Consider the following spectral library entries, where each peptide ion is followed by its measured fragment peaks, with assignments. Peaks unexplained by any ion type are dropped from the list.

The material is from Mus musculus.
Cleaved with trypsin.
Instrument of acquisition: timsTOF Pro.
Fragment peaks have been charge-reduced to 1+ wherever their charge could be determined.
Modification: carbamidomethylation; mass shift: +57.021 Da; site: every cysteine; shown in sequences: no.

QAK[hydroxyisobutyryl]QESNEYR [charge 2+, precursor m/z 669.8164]
338.181	14 [y2]
397.206	34 [b3-17]
414.234	24 [b3]
525.265	23 [b4-17]
542.292	10 [b4]
581.264	21 [y4]
654.308	22 [b5-17]
797.341	93 [y6]
908.376	22 [y7-17]
925.398	101 [y7]
984.424	15 [b8-17]
1139.530	71 [y8]
1210.566	16 [y9]
1338.625	999 [parent]
Probability: 90%